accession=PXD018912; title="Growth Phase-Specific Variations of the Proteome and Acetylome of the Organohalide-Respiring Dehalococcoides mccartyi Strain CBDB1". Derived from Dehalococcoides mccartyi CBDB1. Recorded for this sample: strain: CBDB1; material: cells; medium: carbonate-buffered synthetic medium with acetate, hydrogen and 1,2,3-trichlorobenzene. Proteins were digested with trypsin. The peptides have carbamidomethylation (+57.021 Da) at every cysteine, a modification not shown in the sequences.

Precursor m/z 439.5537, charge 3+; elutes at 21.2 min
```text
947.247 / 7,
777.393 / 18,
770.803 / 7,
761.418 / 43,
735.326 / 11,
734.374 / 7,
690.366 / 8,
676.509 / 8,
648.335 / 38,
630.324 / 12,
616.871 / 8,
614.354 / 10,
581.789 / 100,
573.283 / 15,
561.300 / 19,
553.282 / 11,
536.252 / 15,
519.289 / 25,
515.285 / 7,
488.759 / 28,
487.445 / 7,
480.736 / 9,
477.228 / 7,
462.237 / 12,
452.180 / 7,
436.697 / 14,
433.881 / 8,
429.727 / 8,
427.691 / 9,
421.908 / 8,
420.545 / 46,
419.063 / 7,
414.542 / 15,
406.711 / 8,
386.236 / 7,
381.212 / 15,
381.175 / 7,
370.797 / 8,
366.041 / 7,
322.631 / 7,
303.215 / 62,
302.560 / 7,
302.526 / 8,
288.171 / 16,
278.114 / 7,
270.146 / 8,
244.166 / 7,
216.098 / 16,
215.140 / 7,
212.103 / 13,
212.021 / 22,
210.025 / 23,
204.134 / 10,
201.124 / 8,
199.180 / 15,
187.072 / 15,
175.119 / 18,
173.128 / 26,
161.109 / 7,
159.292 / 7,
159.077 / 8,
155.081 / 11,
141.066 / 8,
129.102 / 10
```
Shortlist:
- GPGESQLETDKR, 0.99
Mods: none | Bond coverage: 9 of 11 | From protein: GTPase HflX (hflX, A0A916KM97) | Residues whose order the peaks leave open: S5-Q6, T9-D10
Assignments: 155.081: b2, 159.077: GE-CO internal, 175.119: y1, 187.072: GE internal, 212.103: b3, 216.098: SQ internal, 303.215: y2, 381.212: y6++, 420.545: y11+++, 433.881: parent-NH3+++, 488.759: y8++, 519.289: y4, 553.282: y9++, 573.283: y10-NH3++, 581.789: y10++, 630.324: y11++, 648.335: y5, 761.418: y6